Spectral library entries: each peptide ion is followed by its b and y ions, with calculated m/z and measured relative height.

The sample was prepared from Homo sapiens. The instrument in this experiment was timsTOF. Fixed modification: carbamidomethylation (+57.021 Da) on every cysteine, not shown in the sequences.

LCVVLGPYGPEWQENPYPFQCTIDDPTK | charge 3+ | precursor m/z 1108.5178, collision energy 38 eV
345.213 20% <y3+>, 373.190 44% <b3+>, 472.259 37% <b4+>, 575.267 24% <y5+>, 585.343 23% <b5+>, 642.364 40% <b6+>
661.308 58% <y11++>, 739.417 13% <b7+>, 789.399 31% <y7+>, 791.366 51% <y13++>, 848.388 39% <y14++>, 902.480 20% <b8+>
912.909 32% <y15++>, 949.430 14% <y8+>, 959.502 10% <b9+>, 976.938 30% <y16++>, 1056.555 34% <b10+>, 1069.978 18% <y17++>
1077.488 22% <y9+>, 1185.597 16% <b11+>, 1211.536 16% <y20++>, 1224.557 14% <y10+>, 1321.609 38% <y11+>, 1341.594 11% <y22++>
1370.105 100% <y23++>, 1371.677 16% <b12+>, 1426.647 25% <y24++>, 1476.182 29% <y25++>, 1581.725 13% <y13+>, 1695.768 11% <y14+>

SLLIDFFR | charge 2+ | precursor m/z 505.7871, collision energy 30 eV
314.207 16% <b3+>, 322.187 15% <y2+>, 469.256 44% <y3+>, 584.283 97% <y4+>, 697.367 89% <y5+>, 810.451 100% <y6+>
923.535 11% <y7+>

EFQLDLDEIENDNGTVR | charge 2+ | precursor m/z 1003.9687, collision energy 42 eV
274.187 57% <y2+>, 375.235 51% <y3+>, 405.177 100% <b3+>, 432.257 34% <y4+>, 518.261 25% <b4+>, 546.299 56% <y5+>
633.288 77% <b5+>, 661.326 61% <y6+>, 746.372 34% <b6+>, 775.369 100% <y7+>, 861.399 52% <b7+>, 904.412 95% <y8+>
990.441 30% <b8+>, 1017.496 49% <y9+>, 1146.539 58% <y10+>, 1261.566 90% <y11+>, 1374.650 34% <y12+>, 1489.677 31% <y13+>

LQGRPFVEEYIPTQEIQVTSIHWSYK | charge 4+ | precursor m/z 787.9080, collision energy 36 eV
310.176 52% <y2+>, 397.208 37% <y3+>, 399.735 58% <b7++>, 417.219 42% <y6++>, 455.272 24% <b4+>, 464.256 53% <b8++>
511.259 48% <y8++>, 528.777 48% <b9++>, 583.287 40% <y4+>, 610.309 29% <b10++>, 666.851 30% <b11++>, 699.394 31% <b6+>
720.346 54% <y5+>, 798.462 36% <b7+>, 809.915 48% <y13++>, 833.430 39% <y6+>, 860.439 53% <y14++>, 894.452 35% <b15++>
908.965 82% <y15++>, 920.462 25% <y7+>, 927.505 29% <b8+>, 965.507 47% <y16++>, 1021.510 13% <y8+>, 1056.547 100% <b9+>
1111.560 29% <y18++>, 1120.579 25% <y9+>, 1219.611 59% <b10+>, 1248.637 55% <y10+>, 1332.695 21% <b11+>, 1347.676 38% <y22++>
1361.721 20% <y11+>, 1490.764 19% <y12+>

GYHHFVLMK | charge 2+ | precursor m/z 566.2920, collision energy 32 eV
278.153 34% <y2+>, 358.151 50% <b3+>, 391.237 20% <y3+>, 490.306 24% <y4+>, 495.210 21% <b4+>, 637.374 19% <y5+>
642.278 23% <b5+>, 741.347 100% <b6+>, 774.433 44% <y6+>, 854.431 60% <b7+>, 911.492 29% <y7+>, 985.471 13% <b8+>

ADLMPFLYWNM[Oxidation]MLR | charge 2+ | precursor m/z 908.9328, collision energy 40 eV
300.155 62% <b3+>, 419.243 34% <y3+>, 431.196 58% <b4+>, 528.249 100% <b5+>, 566.279 66% <y4+>, 675.317 79% <b6+>
680.322 30% <y5+>, 788.401 30% <b7+>, 866.401 60% <y6+>, 951.464 29% <b8+>, 1029.464 44% <y7+>, 1137.544 47% <b9+>
1142.549 36% <y8+>, 1289.617 34% <y9+>, 1386.670 24% <y10+>, 1398.622 60% <b11+>

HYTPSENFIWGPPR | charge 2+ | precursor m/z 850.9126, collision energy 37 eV
301.130 100% <b2+>, 369.224 25% <y3+>, 402.177 60% <b3+>, 426.246 31% <y4+>, 612.325 56% <y5+>, 872.478 34% <y7+>
976.416 54% <b8+>, 1089.500 45% <b9+>, 1202.595 30% <y10+>, 1299.648 15% <y11+>, 1400.696 55% <y12+>

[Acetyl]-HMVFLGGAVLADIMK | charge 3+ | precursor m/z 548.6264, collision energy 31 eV
278.153 33% <y2+>, 311.117 24% <b2+>, 335.673 12% <b5++>, 364.183 28% <b6++>, 391.237 34% <y3+>, 392.694 49% <b7++>
410.186 50% <b3+>, 477.747 41% <b9++>, 506.264 26% <y4+>, 557.254 98% <b4+>, 577.301 49% <y5+>, 670.338 25% <b5+>
690.385 100% <y6+>, 727.360 34% <b6+>, 784.381 41% <b7+>, 789.454 16% <y7+>, 855.418 74% <b8+>, 917.512 26% <y9+>
954.487 16% <b9+>, 974.534 28% <y10+>

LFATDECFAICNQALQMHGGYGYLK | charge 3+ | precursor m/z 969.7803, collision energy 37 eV
261.160 87% <b2+>, 332.197 44% <b3+>, 433.245 79% <b4+>, 548.271 67% <b5+>, 577.277 36% <y10++>, 643.345 52% <y5+>
669.337 100% <y12++>, 677.314 24% <b6+>, 733.366 66% <y13++>, 757.388 30% <y7+>, 837.345 38% <b7+>, 870.403 48% <y15++>
894.447 26% <y8+>, 926.945 79% <y16++>, 962.464 43% <y17++>, 984.413 26% <b8+>, 1025.487 57% <y9+>, 1035.998 29% <y18++>
1055.450 30% <b9+>, 1075.976 46% <b18++>, 1116.013 39% <y19++>, 1180.535 55% <y20++>, 1238.048 91% <y21++>, 1243.040 35% <b22++>
1288.572 34% <y22++>, 1324.091 79% <y23++>, 1324.572 23% <b23++>, 1381.114 41% <b24++>

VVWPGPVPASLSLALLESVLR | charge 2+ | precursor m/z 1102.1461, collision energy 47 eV
539.298 33% <b5+>, 990.541 15% <b10+>, 1103.625 100% <b11+>, 1300.783 15% <y12+>, 1303.741 20% <b13+>, 1371.821 22% <y13+>
1468.873 21% <y14+>

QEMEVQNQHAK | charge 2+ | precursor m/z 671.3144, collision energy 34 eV
218.150 50% <y2+>, 258.108 35% <b2+>, 355.209 50% <y3+>, 483.267 62% <y4+>, 518.192 54% <b4+>, 597.310 46% <y5+>
617.260 44% <b5+>, 725.369 97% <y6+>, 824.437 74% <y7+>, 859.361 43% <b7+>, 953.480 100% <y8+>, 987.420 45% <b8+>
1084.520 26% <y9+>, 1195.516 26% <b10+>, 1213.563 39% <y10+>

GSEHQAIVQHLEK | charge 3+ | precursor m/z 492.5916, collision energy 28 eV
263.653 32% <y4++>, 305.633 26% <b6++>, 362.175 15% <b7++>, 377.216 41% <y6++>, 389.239 27% <y3+>, 411.162 28% <b4+>
433.758 28% <y7++>, 526.298 18% <y4+>, 533.306 44% <y9++>, 539.221 21% <b5+>, 544.268 58% <b10++>, 600.810 32% <b11++>
601.836 34% <y10++>, 610.258 100% <b6+>, 654.357 38% <y5+>, 665.331 14% <b12++>, 666.357 24% <y11++>, 709.873 17% <y12++>
723.342 36% <b7+>, 753.425 23% <y6+>, 822.410 13% <b8+>, 866.509 28% <y7+>, 937.547 20% <y8+>, 950.469 16% <b9+>

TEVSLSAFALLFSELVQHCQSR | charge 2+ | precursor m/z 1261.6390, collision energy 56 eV
914.426 57% <y7+>, 1019.541 75% <b10+>, 1132.625 36% <b11+>, 1243.585 46% <y10+>, 1390.653 100% <y11+>, 1503.737 30% <y12+>

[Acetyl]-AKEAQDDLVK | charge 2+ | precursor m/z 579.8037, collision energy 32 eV
246.181 69% <y2+>, 359.265 70% <y3+>, 474.292 89% <y4+>, 570.288 78% <b5+>, 589.319 100% <y5+>, 685.315 73% <b6+>
788.415 50% <y7+>, 800.342 79% <b7+>, 913.426 41% <b8+>, 917.457 46% <y8+>, 1012.495 53% <b9+>